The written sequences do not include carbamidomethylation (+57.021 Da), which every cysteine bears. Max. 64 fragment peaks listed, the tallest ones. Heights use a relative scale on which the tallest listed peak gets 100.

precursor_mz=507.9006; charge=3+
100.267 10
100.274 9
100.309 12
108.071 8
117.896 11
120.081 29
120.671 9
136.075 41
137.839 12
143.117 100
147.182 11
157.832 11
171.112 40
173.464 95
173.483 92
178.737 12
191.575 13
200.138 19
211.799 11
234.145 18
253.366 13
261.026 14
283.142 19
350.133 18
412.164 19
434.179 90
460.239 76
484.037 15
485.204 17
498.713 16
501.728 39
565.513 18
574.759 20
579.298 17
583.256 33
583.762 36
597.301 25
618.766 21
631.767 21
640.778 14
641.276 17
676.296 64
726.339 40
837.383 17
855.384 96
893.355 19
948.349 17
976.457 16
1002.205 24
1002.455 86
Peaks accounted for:
- y2, 234.15
- y4, 460.24
- y5, 597.30
- y6, 726.34
- y7, 855.38
- y8, 1002.46
- y8++, 501.73
- y9++, 583.26
- y10++, 640.78
- y11++, 676.30
- b2, 171.11
- y5-H2O, 579.30
- y7-H2O, 837.38
- y9-NH3++, 574.76
- y10-H2O++, 631.77
- a2, 143.12
- ADY internal, 350.13
- immonium F, 120.08
- immonium Y, 136.08
- y9++ iso1, 583.76
- y10++ iso1, 641.28
Best hit: AVADYFEEHPESK (very high, 99%)
Elemental formula: C68H96N16O24 | Calculated monoisotopic mass: 1520.6783 Da | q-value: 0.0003 | From protein: Alanine--tRNA ligase (ala1, B6JYX5) | Residues: 840-852 | Residues the ladder does not order: A1-V2, P10-E11, S12-K13

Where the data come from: Sample: Schizosaccharomyces japonicus. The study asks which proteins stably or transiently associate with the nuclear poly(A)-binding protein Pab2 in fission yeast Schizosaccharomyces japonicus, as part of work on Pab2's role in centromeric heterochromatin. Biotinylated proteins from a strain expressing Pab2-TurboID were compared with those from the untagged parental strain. Sample details: material: vegetative cells; genotype: Pab2-TurboID fusion; treatment: bait: Pab2-TurboID proximity labeling; extract: streptavidin enrichment of biotinylated proteins. Proteolysis was carried out with trypsin. Instrument: Orbitrap Fusion; fragmentation: HCD.